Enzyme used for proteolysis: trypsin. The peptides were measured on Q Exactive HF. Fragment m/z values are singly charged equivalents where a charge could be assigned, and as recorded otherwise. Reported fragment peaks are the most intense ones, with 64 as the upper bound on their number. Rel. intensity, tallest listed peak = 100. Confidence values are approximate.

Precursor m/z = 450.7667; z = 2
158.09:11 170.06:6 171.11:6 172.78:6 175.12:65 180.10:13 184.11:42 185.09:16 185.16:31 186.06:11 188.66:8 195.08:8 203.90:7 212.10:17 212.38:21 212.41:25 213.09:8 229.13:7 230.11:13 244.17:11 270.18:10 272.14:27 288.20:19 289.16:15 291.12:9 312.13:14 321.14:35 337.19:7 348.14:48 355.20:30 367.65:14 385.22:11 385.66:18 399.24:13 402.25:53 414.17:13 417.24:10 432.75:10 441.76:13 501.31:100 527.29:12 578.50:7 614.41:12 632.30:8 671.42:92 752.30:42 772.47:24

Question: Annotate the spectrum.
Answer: y1 175.12 | y2 289.16 | y3 402.25 | y4 501.31 | y6 671.42 | y7 772.47 | b2 230.11 | y1-17 158.09 | y2-17 272.14 | y3-17 385.22 | b2-18 212.10 | b2-17 213.09 | precursor-18(2+) 441.76 | int. GI 171.11 | int. GIV 270.18

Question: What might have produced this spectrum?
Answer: QTGIVLNR
Match probability: 99%
Not ruled out: none found

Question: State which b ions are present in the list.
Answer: b2.

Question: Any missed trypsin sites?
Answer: None.

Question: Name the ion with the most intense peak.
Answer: What appears at m/z 501.31 is y4, namely the last 4 residues (VLNR), charge 1+.